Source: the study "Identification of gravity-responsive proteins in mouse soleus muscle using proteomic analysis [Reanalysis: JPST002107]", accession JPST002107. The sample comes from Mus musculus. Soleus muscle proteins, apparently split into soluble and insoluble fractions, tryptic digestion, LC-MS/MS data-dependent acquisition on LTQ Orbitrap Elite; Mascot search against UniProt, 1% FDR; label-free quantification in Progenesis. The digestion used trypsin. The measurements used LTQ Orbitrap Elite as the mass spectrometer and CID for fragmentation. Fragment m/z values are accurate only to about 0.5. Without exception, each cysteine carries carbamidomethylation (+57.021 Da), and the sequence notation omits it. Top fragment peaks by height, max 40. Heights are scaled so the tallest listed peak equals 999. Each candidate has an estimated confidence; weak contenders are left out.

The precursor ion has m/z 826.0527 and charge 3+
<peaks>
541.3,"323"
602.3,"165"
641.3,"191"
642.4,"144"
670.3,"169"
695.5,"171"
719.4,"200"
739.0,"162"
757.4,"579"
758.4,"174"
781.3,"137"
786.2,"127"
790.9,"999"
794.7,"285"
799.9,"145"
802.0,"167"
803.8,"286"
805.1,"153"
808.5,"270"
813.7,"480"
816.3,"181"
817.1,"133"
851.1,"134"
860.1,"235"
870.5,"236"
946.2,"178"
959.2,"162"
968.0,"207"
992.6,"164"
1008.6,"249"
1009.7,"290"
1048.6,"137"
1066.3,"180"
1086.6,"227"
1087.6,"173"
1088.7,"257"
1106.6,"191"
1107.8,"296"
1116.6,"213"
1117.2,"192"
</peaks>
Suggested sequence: VKCEN[+0.9840]LGGESEWSEISEPVTPK
Confidence: tentative
Runners-up: VKCENLGGESEWSEISEPVTPK at M+1 [doubtful]
Measured neutral mass: 2475.136 Da
Peak identities, assuming the first:
<peaks>
541.3,"323" y5
602.3,"165" ?
641.3,"191" ?
642.4,"144" ?
670.3,"169" y6
695.5,"171" ?
719.4,"200" ?
739.0,"162" ?
757.4,"579" y7
758.4,"174" y7 13C
781.3,"137" ?
786.2,"127" ?
790.9,"999" ?
794.7,"285" ?
799.9,"145" ?
802.0,"167" ?
803.8,"286" b14 2+
805.1,"153" ?
808.5,"270" ?
813.7,"480" ?
816.3,"181" ?
817.1,"133" ?
851.1,"134" ?
860.1,"235" ?
870.5,"236" y8
946.2,"178" ?
959.2,"162" ?
968.0,"207" ?
992.6,"164" ?
1008.6,"249" ?
1009.7,"290" ?
1048.6,"137" ?
1066.3,"180" ?
1086.6,"227" y10
1087.6,"173" y10 13C
1088.7,"257" ?
1106.6,"191" ?
1107.8,"296" ?
1116.6,"213" ?
1117.2,"192" b20 2+
</peaks>